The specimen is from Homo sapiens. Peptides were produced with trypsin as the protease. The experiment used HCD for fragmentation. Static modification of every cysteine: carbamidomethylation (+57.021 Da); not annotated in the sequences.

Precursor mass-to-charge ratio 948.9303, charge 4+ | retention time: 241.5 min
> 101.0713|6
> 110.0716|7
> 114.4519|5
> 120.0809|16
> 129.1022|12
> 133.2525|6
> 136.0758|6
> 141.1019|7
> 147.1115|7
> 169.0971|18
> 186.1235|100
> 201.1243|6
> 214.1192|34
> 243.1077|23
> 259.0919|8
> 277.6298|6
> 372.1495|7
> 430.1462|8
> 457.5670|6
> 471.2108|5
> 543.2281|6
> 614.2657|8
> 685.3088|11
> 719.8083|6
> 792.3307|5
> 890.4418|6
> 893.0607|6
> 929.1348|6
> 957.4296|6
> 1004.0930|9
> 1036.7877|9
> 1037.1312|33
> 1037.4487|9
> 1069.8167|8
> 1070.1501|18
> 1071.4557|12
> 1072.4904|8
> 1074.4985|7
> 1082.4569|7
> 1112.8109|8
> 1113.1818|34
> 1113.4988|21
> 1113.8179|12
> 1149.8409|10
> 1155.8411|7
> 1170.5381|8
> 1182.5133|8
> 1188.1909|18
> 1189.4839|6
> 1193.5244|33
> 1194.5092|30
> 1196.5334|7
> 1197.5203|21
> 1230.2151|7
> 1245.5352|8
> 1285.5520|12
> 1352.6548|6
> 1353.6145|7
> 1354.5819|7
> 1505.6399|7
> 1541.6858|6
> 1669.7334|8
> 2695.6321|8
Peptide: NVN(deam)QEVVDFEKLDDYASAFQGHDVGFCCLGTTR (prob. 0.25); NVNQEVVDFEKLDDYASAFQ(deam)GHDVGFCCLGTTR (prob. 0.15); NVNQ(deam)EVVDFEKLDDYASAFQGHDVGFCCLGTTR (prob. 0.15)
Observed mass: 3791.692 Da
Peaks accounted for for the leading candidate:
a2	186.12
b2	214.12
y28+++ isotope	1070.15
Imm-F	120.08
y9	1071.46
y11	1285.55
b6	685.31
y27+++	1036.79
y29+++	1112.81
y10	1170.54
y22++	1245.54
y28+++	1069.82
Imm-H	110.07
Imm-Q	101.07
Imm-Y	136.08